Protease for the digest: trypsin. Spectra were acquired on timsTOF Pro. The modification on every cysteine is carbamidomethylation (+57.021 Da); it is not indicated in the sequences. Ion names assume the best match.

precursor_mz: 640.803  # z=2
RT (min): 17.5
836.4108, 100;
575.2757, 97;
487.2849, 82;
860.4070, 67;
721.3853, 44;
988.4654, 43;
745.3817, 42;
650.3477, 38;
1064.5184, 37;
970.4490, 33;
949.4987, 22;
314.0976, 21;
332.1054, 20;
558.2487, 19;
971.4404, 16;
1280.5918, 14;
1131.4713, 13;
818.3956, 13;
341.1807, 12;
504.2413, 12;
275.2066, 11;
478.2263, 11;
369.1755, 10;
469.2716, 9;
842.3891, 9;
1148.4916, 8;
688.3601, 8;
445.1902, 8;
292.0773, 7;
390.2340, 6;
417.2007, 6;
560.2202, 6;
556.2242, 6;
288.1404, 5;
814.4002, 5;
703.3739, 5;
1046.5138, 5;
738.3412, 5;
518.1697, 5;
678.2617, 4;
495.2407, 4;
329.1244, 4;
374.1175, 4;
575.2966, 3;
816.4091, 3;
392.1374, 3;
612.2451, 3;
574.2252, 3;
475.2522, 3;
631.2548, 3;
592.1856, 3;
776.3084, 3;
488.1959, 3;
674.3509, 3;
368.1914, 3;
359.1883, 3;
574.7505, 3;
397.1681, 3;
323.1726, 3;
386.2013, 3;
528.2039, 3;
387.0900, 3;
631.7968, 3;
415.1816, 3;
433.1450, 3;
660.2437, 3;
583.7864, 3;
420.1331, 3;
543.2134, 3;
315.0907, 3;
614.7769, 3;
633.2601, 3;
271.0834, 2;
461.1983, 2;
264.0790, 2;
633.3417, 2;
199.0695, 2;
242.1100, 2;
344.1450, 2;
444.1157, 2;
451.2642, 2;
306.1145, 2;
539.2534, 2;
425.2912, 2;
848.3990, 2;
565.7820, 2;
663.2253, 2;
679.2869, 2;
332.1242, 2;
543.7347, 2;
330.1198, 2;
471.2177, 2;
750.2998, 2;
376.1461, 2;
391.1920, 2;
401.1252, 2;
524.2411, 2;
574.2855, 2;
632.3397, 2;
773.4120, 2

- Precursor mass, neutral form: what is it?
  Subtract 1.00728 from the m/z and multiply the result by 2: 1279.591 Da.

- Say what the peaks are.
  y2 +KK at 275.2066, y3 +D at 390.2340, y4 +P at 487.2849, y5 +Y at 650.3477, y6 +A at 721.3853, y7 +D at 836.4108, y8 +I at 949.4987, y8++ at 475.2522, y9 +D at 1064.5184, b3 +DTD at 332.1054, b4 +I at 445.1902, b5 +D at 560.2202, b6 +A at 631.2548, y4-H2O at 469.2716, y5-H2O at 632.3397, y6-H2O at 703.3739, y7-H2O at 818.3956, y9-H2O at 1046.5138, y10-H2O++ at 574.2855, b2-H2O at 199.0695, b3-H2O at 314.0976, b7-H2O at 776.3084, parent-H2O++ at 631.7968, parent at 1280.5918, internal-PDK at 341.1807, internal-DID at 344.1450, internal-YPD at 376.1461, internal-DIDA at 415.1816, internal-YPDK at 504.2413

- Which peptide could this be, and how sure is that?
  DTDIDAYPDKK 0.99

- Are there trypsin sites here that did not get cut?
  Missed sites: 1, after K10.

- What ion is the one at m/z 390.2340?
  It is y3 at m/z 390.2340: the last 3 residues (DKK), charge 1+.

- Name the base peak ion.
  At m/z 836.4108 the ion is y7, which denotes the last 7 residues (DAYPDKK), charge 1+.

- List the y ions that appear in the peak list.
  y2, y3, y4, y5, y6, y7, y8 and y9.